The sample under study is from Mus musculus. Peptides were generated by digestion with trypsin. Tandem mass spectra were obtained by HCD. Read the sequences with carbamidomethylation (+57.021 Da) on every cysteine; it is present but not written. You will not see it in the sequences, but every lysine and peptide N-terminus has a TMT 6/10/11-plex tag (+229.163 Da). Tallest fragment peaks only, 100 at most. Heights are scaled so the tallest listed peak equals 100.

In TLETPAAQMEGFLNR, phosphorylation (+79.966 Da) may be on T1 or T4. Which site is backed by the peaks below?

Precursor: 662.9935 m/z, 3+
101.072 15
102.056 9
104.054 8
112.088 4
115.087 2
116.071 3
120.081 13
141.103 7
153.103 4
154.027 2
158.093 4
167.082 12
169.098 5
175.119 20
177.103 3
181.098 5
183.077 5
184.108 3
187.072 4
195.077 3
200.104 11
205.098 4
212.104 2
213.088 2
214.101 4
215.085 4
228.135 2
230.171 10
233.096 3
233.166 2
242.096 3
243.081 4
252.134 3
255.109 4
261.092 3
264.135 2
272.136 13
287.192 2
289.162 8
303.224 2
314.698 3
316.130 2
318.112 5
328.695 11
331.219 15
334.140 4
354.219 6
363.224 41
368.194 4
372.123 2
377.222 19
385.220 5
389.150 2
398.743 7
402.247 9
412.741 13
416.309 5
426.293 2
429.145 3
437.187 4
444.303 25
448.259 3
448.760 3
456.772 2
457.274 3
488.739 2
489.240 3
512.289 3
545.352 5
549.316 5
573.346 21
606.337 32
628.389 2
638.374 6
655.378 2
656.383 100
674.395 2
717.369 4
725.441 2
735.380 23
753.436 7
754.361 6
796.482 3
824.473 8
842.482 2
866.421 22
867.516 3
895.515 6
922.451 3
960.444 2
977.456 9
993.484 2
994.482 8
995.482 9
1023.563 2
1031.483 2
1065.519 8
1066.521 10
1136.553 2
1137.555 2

On the basis of b1 at 331.219, b2 at 444.303 and b3 at 573.346, the site that fits is T4, not T1. T4 bears the modification, and the peptide is TLET(ph)PAAQMEGFLNR.

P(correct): 99%
Ion assignments:
| m/z | ion |
|---|---|
| 175.119 | y1 +R |
| 289.162 | y2 +N |
| 402.247 | y3 +L |
| 549.316 | y4 +F |
| 606.337 | y5 +G |
| 735.380 | y6 +E |
| 368.194 | y6++ |
| 866.421 | y7 +M |
| 994.482 | y8 +Q |
| 1065.519 | y9 +A |
| 1136.553 | y10 +A |
| 331.219 | b1 +T |
| 444.303 | b2 +L |
| 573.346 | b3 +E |
| 754.361 | b4 +T(ph) |
| 922.451 | b6 +PA |
| 993.484 | b7 +A |
| 158.093 | y1-NH3 |
| 272.136 | y2-NH3 |
| 385.220 | y3-NH3 |
| 717.369 | y6-H2O |
| 977.456 | y8-NH3 |
| 488.739 | y8-H2O++ |
| 426.293 | b2-H2O |
| 656.383 | b4-H3PO4 |
| 753.436 | b5-H3PO4 |
| 824.473 | b6-H3PO4 |
| 895.515 | b7-H3PO4 |
| 1023.563 | b8-H3PO4 |
| 303.224 | a1 |
| 416.309 | a2 |
| 545.352 | a3 |
| 141.103 | PA-CO internal |
| 169.098 | PA internal |
| 177.103 | GF-CO internal |
| 187.072 | EG internal |
| 200.104 | AQ internal |
| 205.098 | GF internal |
| 228.135 | LN internal |
| 233.096 | ME-CO internal |
| 243.081 | ME-H2O internal |
| 261.092 | ME internal |
| 316.130 | EGF-H2O internal |
| 318.112 | MEG internal |
| 334.140 | EGF internal |
| 389.150 | QME internal |
| 101.072 | imm Q |
| 102.056 | imm E |
| 104.054 | imm M |
| 112.088 | imm R-NH3 |
| 120.081 | imm F |
| 230.171 | tag ion |
| 995.482 | y8 M+1 |
| 1066.521 | y9 M+1 |
| 1137.555 | y10 M+1 |